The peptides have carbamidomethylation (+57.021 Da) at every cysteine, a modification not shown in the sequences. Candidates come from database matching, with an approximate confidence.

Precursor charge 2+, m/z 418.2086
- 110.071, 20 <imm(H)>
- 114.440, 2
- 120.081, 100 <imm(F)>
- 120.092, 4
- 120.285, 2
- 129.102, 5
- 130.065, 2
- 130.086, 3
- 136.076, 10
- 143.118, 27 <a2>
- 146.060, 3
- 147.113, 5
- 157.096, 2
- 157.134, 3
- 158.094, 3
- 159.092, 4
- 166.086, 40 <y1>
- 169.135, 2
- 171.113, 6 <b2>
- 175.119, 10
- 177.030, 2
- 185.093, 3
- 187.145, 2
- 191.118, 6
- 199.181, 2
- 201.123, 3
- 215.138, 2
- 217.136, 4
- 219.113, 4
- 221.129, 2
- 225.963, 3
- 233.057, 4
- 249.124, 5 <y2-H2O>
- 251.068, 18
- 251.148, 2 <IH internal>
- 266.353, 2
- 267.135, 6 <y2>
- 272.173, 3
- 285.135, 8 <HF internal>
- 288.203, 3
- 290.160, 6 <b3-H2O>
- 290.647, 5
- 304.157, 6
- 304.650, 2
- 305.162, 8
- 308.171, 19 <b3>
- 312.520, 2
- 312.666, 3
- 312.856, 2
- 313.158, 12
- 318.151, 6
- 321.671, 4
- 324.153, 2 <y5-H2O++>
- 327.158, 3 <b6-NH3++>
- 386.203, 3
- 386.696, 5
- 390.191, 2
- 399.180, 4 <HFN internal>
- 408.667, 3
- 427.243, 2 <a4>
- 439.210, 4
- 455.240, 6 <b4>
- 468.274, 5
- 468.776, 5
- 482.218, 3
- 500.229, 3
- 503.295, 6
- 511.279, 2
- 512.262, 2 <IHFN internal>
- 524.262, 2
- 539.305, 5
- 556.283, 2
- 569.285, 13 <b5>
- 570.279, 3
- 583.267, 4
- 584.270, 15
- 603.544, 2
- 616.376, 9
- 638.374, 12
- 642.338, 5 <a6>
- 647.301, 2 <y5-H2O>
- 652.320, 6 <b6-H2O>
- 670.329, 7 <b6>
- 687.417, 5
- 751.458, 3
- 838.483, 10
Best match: GIHFNTF
Posterior probability: 90%
Precursor error: +0.2 ppm | Cleavages seen: 5 of 6 | Specificity: one end was not made by the enzyme | Residues the ladder does not order: G1-I2

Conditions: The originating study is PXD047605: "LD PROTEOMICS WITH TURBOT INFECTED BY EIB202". Material from Scophthalmus maximus was analysed. Conditions of this sample: material: liver lipid droplets; time: 48 hours post-injection; treatment: PBS injection (control). The digest was prepared with trypsin. MS2 spectra: HCD, acquired on Q Exactive HF.